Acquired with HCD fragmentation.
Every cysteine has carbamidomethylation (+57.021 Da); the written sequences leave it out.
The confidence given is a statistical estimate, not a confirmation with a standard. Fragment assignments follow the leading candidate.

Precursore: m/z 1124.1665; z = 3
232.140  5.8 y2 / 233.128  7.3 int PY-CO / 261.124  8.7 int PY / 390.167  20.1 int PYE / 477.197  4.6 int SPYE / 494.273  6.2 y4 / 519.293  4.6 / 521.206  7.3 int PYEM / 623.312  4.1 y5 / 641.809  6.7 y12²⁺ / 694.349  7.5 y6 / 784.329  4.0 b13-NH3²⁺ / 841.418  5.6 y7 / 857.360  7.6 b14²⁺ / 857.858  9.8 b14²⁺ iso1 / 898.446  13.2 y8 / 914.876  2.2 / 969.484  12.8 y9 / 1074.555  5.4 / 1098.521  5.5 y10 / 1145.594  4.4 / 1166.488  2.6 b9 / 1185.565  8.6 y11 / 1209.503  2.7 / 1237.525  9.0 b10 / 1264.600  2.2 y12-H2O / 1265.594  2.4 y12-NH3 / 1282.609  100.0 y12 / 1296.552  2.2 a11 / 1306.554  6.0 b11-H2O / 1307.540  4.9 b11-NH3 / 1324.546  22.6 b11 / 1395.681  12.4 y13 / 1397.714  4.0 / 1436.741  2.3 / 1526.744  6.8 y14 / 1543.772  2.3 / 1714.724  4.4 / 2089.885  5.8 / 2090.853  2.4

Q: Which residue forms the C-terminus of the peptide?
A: Arginine, i.e. R.

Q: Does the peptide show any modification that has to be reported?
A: Modifications to report: none.

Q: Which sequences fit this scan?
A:
1. FDIEECRDTASPYEMMLPSEAGFAEYVGR, 0.99